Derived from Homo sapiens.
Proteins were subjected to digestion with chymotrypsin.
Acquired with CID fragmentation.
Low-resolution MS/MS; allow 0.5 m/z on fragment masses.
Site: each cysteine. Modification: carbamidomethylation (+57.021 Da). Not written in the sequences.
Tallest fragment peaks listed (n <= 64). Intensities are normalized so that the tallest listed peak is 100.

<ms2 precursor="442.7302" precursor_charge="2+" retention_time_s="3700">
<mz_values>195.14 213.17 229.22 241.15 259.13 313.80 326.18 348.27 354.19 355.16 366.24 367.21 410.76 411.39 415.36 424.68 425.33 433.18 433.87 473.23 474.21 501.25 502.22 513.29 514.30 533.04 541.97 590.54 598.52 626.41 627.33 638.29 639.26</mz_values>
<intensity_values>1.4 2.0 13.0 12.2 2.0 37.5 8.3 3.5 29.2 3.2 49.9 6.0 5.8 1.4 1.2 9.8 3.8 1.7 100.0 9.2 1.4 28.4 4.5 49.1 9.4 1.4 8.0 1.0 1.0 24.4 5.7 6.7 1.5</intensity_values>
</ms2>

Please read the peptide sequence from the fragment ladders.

Precursor m/z 442.7302 at 2+ works out to 883.446 Da neutral mass.

Reading from the C-terminal end, the y series starts at water plus a proton (19.018):
y2 229.22: +210.20 = tentatively L/I + P, order unknown
y3 366.24: +137.02 = H
y4 513.29: +147.05 = F
y5 626.41: +113.12 = L/I
Mass difference, last y ion to MH+: 258.04 = tentatively E + E

What the steps support is [258.04 Da]LFH[210.20 Da]; they leave the rest open. Any L could be I.

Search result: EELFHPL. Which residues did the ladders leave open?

- EE: calculated 258.085, observed 258.04
- PL: calculated 210.137, observed 210.20
Total: 883.444 Da calculated, 883.446 Da from the precursor.

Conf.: 99%
Peak assignments: 229.22 (y2) | 241.15 (b2-H2O) | 313.80 (y5²⁺) | 348.27 (y3-H2O) | 354.19 (b3-H2O) | 366.24 (y3) | 367.21 (y3 M+1) | 433.87 (p-H2O²⁺) | 501.25 (b4-H2O) | 502.22 (b4-H2O M+1) | 513.29 (y4) | 514.30 (y4 M+1) | 626.41 (y5) | 627.33 (y5 M+1) | 638.29 (b5-H2O) | 639.26 (b5-H2O M+1)